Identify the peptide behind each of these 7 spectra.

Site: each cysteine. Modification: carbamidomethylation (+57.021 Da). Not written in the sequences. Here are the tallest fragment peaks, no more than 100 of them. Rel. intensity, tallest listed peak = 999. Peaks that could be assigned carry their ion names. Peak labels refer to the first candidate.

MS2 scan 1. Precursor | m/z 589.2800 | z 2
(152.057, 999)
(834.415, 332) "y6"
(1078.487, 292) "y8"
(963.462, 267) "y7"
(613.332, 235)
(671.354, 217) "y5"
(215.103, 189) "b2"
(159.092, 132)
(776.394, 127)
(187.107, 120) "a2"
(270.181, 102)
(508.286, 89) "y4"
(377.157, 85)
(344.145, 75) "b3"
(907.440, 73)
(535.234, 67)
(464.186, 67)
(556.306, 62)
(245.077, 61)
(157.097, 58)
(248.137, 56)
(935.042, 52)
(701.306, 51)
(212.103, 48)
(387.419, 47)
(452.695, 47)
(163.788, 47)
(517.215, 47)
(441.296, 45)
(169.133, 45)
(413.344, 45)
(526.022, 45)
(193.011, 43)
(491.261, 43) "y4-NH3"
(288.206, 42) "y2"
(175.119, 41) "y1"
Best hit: VDEYYYGIR
ID confidence: 99%
Alternatives: -
Formula: C55H76N12O17; Precursor error: +0.3 ppm; Neutral mass: 1176.545 Da

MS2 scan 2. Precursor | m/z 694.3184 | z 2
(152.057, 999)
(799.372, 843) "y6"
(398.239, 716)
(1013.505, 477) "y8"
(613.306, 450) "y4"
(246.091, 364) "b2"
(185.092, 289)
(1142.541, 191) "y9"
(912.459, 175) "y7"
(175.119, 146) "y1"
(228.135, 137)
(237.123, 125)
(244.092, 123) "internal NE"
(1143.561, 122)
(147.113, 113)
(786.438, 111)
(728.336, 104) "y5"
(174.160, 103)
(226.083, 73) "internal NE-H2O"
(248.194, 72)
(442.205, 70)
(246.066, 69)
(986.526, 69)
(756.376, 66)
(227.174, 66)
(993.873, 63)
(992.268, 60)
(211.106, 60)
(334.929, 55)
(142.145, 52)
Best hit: MNETLADFYQR
ID confidence: 99%
Alternatives: -
Formula: C60H90N16O20S; Precursor error: -1.1 ppm; Protein: Steroid-phosphate phosphatase (T07F12.1, Q22323); Neutral mass: 1386.622 Da

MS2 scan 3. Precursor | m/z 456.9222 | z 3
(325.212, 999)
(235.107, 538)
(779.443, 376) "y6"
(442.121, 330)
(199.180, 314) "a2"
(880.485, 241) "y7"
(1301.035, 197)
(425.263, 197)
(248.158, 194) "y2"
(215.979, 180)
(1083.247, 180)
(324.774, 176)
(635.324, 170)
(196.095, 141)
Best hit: LIDFTLDRFTK
ID confidence: 90%
Alternatives: -
Formula: C64H101N15O18; Precursor error: -0.1 ppm; Protein: DeHydrogenases, Short chain (dhs-13, O16619); Neutral mass: 1367.745 Da

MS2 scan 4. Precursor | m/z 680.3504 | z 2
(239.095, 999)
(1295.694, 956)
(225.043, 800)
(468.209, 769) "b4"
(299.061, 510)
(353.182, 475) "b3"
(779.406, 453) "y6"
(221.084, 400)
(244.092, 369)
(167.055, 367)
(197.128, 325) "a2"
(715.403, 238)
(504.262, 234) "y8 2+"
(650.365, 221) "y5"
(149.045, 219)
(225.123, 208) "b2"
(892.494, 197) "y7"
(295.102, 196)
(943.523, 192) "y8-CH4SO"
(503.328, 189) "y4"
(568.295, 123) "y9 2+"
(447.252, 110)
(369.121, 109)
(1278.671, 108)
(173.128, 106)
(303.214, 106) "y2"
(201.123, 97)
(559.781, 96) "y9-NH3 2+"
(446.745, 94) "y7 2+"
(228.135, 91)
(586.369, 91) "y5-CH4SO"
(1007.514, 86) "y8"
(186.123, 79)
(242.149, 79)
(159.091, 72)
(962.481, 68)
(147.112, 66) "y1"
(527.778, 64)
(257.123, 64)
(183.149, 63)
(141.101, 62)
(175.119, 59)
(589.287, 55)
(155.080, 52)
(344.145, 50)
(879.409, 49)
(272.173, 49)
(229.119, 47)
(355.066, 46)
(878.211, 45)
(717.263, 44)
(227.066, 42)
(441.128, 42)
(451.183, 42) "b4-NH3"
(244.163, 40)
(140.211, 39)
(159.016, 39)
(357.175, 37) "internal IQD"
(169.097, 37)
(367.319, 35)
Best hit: (-17.03)-QIQDLEM(+15.99)SLRK
ID confidence: 99%
Alternatives: -
Formula: C57H98N16O20S; Precursor error: -0.1 ppm; Protein: Myosin-4 (unc-54, P02566); Neutral mass: 1358.686 Da

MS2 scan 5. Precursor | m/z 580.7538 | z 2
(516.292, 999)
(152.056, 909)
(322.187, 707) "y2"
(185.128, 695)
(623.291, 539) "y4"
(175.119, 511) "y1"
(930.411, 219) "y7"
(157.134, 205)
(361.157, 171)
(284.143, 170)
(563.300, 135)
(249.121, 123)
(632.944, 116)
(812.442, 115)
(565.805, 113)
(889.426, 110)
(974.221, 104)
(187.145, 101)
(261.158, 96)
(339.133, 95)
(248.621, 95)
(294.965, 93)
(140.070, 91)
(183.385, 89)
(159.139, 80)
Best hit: ETSGYWDFR
ID confidence: 98%
Alternatives: -
Formula: C53H69N13O17; Precursor error: -0.3 ppm; Protein: Polyglutamine-repeat protein pqn-41 (pqn-41, C7IVR4); Neutral mass: 1159.493 Da

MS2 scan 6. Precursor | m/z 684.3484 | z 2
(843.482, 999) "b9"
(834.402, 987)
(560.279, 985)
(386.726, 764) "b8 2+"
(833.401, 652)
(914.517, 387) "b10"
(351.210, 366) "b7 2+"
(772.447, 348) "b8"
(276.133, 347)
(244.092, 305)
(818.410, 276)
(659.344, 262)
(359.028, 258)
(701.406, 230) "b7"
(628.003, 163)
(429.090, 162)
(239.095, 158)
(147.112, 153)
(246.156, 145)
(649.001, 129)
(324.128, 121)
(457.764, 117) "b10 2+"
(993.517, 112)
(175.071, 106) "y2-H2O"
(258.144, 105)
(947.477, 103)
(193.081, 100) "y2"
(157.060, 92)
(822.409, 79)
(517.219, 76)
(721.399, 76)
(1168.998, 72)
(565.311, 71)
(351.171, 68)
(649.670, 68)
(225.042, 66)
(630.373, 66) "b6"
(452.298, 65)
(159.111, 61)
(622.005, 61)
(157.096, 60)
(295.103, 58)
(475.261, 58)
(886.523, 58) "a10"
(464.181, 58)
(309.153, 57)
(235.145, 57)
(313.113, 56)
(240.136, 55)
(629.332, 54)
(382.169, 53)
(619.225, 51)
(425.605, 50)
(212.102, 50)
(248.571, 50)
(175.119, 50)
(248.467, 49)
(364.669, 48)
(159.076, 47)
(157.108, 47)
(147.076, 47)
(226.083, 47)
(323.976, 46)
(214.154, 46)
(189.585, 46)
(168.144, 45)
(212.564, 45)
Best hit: RIAAAFAAAASSSSS
ID confidence: 90%
Alternatives: -
Formula: C57H94N18O21; Precursor error: -1.3 ppm; Protein: DUF1014-domain-containing protein (CELE_Y41D4B.11, Q95Y11); Neutral mass: 1366.682 Da

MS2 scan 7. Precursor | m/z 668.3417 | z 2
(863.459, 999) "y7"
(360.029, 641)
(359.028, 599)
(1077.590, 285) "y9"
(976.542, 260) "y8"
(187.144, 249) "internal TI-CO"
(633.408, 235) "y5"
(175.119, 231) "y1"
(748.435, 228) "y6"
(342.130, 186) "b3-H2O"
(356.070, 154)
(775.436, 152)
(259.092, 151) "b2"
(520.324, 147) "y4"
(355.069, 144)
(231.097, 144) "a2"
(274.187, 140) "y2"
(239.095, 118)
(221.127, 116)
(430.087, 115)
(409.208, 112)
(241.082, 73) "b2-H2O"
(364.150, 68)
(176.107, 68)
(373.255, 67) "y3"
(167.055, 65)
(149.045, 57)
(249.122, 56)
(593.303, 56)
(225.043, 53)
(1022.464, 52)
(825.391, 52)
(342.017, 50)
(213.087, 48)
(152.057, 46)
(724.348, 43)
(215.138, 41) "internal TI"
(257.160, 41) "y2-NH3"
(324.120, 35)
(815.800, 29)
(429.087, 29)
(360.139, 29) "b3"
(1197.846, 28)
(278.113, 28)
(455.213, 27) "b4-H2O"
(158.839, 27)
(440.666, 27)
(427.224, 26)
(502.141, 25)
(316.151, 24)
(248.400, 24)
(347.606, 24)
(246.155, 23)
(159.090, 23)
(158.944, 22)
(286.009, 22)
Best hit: EETIDDLFVVR
ID confidence: 99%
Alternatives: -
Formula: C59H94N14O21; Precursor error: -2.2 ppm; Protein: Bms1-type G domain-containing protein (CELE_Y61A9LA.10, Q9N306); Neutral mass: 1334.669 Da

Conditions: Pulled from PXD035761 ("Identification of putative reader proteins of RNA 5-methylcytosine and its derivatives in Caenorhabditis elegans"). The sample was sourced from Caenorhabditis elegans. Protease used: trypsin. The peptides were measured on Q Exactive. Fragments with a clear isotope pattern were recalculated as singly charged ions.